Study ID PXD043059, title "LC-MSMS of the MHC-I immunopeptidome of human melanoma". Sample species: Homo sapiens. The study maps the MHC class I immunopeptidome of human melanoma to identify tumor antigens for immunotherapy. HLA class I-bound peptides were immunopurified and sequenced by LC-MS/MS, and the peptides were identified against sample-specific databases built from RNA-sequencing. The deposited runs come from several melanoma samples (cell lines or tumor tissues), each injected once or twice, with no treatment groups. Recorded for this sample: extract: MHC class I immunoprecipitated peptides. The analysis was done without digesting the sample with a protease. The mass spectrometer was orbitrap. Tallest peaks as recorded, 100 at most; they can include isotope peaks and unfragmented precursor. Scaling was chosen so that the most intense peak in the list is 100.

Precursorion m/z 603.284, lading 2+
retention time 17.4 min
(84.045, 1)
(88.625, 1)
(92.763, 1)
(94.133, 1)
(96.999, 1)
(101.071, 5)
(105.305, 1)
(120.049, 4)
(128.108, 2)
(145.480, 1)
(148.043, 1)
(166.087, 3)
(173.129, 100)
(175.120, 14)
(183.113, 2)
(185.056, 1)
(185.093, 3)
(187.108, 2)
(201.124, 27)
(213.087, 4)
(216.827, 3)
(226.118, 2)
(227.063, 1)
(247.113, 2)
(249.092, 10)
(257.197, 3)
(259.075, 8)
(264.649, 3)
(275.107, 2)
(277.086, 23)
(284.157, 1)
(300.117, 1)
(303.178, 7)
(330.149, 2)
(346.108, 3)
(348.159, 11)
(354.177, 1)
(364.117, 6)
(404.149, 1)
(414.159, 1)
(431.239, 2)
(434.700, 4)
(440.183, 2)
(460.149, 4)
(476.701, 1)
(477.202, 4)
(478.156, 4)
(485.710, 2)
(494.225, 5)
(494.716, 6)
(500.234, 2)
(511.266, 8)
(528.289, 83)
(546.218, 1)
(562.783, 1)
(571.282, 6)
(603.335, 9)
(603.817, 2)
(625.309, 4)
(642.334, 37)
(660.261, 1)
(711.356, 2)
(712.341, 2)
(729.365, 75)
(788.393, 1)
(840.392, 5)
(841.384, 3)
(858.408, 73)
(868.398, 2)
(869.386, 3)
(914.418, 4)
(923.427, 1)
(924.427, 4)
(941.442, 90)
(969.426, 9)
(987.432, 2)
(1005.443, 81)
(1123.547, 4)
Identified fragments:
* 175.120 = y1
* 303.178 = y2
* 431.239 = y3
* 528.289 = y4
* 642.334 = y5
* 729.365 = y6
* 858.408 = y7
* 1005.443 = y8
* 201.124 = b2
* 348.159 = b3
* 477.202 = b4
* 511.266 = y4-NH3
* 625.309 = y5-NH3
* 711.356 = y6-H2O
* 712.341 = y6-NH3
* 840.392 = y7-H2O
* 841.384 = y7-NH3
* 941.442 = y8-CH4SO
* 987.432 = y8-H2O
* 494.225 = y8-H2O^2
* 494.716 = y8-NH3^2
* 183.113 = b2-H2O
* 330.149 = b3-H2O
* 500.234 = b5-CH4SO
* 546.218 = b5-H2O
* 660.261 = b6-H2O
* 173.129 = a2
* 571.282 = precursor-CH4SO^2
* 226.118 = internal PQ
* 247.113 = internal VM[Oxidation]
* 249.092 = internal M[Oxidation]E-CO
* 259.075 = internal M[Oxidation]E-H2O
* 277.086 = internal M[Oxidation]E
* 346.108 = internal M[Oxidation]ES-H2O
* 354.177 = internal PQQ
* 364.117 = internal M[Oxidation]ES
* 84.045 = immonium E-H2O
* 101.071 = immonium Q
Peptide candidates:
* TVM[Oxidation]ESNPQQR, probability 99%
Molecular formula: C47H80N16O19S; Matched intensity: 88%; Protein match: Microtubule-associated serine/threonine-protein kinase 4 (MAST4, O15021); Protein's organism: Homo sapiens